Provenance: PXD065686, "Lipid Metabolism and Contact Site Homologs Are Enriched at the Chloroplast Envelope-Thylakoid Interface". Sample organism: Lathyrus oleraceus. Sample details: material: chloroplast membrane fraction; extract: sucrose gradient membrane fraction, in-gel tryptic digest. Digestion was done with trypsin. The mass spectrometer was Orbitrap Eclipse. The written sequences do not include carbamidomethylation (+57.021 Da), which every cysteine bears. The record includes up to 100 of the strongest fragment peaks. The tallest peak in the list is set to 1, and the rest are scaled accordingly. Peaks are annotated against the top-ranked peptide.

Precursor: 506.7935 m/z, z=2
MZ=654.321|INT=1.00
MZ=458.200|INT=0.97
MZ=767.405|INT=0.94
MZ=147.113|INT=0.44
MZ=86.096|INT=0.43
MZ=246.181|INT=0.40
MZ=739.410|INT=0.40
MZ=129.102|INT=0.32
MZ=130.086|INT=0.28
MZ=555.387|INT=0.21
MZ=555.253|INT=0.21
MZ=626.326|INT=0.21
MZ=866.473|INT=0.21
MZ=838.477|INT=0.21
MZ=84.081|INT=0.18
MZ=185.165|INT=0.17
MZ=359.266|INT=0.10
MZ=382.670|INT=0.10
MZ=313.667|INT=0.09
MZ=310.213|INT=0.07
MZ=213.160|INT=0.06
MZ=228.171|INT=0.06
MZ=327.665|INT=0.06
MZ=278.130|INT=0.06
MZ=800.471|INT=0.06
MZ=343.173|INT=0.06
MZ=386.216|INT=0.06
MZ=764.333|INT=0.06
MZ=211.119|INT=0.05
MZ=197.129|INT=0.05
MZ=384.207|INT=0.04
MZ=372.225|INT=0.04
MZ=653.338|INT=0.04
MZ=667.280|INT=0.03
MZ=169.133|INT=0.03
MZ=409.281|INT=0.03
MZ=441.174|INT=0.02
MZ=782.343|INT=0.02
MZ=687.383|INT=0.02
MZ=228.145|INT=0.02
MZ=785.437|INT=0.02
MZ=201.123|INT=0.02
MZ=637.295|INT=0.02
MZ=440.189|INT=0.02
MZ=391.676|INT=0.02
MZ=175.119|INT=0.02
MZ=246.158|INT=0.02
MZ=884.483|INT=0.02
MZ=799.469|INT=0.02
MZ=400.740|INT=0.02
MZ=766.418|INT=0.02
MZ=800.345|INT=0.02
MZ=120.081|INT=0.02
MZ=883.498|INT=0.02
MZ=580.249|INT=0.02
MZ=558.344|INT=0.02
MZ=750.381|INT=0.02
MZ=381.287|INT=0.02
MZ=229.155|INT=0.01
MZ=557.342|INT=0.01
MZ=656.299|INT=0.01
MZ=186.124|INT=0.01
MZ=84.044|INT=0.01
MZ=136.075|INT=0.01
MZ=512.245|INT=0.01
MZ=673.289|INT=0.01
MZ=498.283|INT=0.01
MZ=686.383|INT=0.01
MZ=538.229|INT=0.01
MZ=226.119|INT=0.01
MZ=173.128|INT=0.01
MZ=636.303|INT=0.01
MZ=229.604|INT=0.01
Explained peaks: 654.32 = b6 | 458.20 = b4 | 767.41 = b7 | 147.11 = y1 | 86.10 = immonium L/I | 246.18 = y2 | 739.41 = a7 | 129.10 = y1-H2O | 130.09 = y1-NH3 | 555.39 = y5 | 555.25 = b5 | 626.33 = a6 | 866.47 = b8 | 838.48 = a8 | 84.08 = immonium K-NH3 | 359.27 = y3 | 310.21 = int(PVI) | 228.17 = y2-H2O | 327.67 = b6²⁺ | 278.13 = b5²⁺ | 343.17 = b3 | 211.12 = b2-NH3 | 197.13 = int(PV) | 384.21 = b7²⁺ | 169.13 = int(PV-CO) | 409.28 = int(PVIV) | 441.17 = b4-NH3 | 228.15 = b2 | 785.44 = y7 | 637.30 = b6-NH3 | 440.19 = b4-H2O | 750.38 = b7-NH3 | 229.16 = y2-NH3 | 498.28 = parent-NH3²⁺ | 538.23 = b5-NH3 | 229.60 = b4²⁺
Match: ARDDPVIVK, probability 0.99
Mods: none; Precursor error: +1.1 ppm; Share of listed intensity explained: 86%; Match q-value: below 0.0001; Protein's organism: Pisum sativum
Probably co-isolated: LVLEGKPQK (2+, m/z 506.31): 213.16 = b2 | 372.23 = y3 | 557.34 = y5 | 686.38 = y6 | 799.47 = y7